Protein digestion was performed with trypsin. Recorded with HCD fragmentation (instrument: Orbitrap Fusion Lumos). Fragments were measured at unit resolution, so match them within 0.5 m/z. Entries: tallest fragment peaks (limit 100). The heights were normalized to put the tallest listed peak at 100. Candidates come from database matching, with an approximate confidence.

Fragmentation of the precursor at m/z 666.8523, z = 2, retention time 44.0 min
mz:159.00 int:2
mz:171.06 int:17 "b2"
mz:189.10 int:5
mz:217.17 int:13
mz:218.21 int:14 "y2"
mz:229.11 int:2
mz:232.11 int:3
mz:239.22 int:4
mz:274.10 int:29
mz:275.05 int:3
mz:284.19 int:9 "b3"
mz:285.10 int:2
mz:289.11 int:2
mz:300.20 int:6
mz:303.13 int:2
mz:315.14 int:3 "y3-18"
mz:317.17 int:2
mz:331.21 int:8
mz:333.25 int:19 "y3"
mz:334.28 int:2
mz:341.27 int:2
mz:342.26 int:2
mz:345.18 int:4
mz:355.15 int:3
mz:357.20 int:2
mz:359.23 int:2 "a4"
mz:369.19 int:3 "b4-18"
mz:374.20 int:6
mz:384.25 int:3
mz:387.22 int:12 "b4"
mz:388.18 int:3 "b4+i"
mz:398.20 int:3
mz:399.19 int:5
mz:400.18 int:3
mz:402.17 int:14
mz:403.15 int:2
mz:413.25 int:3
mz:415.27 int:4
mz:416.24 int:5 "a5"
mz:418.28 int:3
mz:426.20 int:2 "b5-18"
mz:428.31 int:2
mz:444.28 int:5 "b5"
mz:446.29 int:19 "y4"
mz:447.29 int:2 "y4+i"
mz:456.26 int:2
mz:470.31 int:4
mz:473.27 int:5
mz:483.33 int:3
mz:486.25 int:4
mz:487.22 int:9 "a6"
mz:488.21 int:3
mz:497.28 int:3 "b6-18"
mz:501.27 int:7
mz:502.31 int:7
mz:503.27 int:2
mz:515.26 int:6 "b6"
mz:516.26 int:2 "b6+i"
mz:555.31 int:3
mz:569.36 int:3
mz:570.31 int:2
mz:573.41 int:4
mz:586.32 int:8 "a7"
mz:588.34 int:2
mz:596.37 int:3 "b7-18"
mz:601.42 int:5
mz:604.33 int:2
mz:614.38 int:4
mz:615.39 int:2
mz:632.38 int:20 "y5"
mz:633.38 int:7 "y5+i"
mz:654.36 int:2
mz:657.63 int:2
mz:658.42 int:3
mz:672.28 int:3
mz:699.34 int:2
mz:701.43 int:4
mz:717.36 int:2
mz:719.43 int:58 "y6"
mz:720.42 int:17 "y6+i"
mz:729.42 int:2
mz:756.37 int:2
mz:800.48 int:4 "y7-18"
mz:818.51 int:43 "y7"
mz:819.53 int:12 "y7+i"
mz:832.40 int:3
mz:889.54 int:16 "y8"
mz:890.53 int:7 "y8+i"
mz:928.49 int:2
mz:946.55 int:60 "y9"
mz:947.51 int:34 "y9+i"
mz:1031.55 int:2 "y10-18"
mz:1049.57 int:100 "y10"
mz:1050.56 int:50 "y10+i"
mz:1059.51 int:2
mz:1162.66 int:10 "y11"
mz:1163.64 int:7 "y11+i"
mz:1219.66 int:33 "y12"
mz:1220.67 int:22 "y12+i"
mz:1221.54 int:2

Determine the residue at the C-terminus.
Lysine, K.

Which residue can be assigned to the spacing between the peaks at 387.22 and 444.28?
gap=57.06; residue=glycine (G); residue mass=57.02

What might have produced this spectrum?
1) LGLCGAVSWLDAK 99%

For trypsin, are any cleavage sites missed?
No missed sites.

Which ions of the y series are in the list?
y2, y3, y4, y5, y6, y7, y8, y9, y10, y11 and y12.

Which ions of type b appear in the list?
b2, b3, b4, b5 and b6.

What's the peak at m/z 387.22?
mz=387.22; ion=b4; description=the first 4 residues (LGLC), charge 1+